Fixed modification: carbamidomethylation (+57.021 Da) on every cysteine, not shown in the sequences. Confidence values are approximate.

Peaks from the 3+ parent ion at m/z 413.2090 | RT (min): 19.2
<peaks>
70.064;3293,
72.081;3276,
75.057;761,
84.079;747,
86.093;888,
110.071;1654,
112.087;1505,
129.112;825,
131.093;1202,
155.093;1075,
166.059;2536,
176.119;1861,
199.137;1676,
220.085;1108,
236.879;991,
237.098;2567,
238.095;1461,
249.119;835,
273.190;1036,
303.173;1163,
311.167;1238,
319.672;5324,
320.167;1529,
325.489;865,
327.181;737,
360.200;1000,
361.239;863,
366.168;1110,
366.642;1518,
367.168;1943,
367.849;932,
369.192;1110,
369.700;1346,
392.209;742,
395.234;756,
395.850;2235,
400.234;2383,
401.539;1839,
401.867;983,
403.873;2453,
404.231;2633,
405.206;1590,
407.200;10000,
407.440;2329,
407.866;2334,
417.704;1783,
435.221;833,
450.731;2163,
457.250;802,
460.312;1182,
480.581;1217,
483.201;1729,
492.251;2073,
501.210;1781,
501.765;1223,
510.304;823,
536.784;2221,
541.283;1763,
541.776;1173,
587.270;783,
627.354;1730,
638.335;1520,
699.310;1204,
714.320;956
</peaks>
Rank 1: (+27.99)-HATYVPHTAGR (0.75) or another sequence or form (0.25)
Neutral mass: 1236.605 Da
Annotated peaks: 70.064 -> Imm-P | 72.081 -> Imm-V | 110.071 -> Imm-H | 112.087 -> Imm-R-NH3 | 129.112 -> Imm-R | 166.059 -> b1 | 237.098 -> b2 | 303.173 -> y3 | 319.672 -> y6^2 | 360.200 -> y7-H2O^2 | 404.231 -> y4 | 407.200 -> precursor-H2O^3 | 417.704 -> b7^2 | 435.221 -> internal-ATYV | 450.731 -> y8^2 | 483.201 -> b4-H2O | 492.251 -> y9-H2O^2 | 501.210 -> b4 | 536.784 -> y10^2 | 541.283 -> y5 | 638.335 -> y6

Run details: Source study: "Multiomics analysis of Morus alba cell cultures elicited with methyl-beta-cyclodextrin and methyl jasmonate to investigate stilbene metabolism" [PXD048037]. The sample was obtained from Morus alba. Sample conditions: material: suspension culture cells; extract: total protein, phenol extraction, tryptic digest; time: 48 h. Digestion enzyme: trypsin. Mass spectrometer 6550 iFunnel Q-TOF LC/MS, fragmentation CID.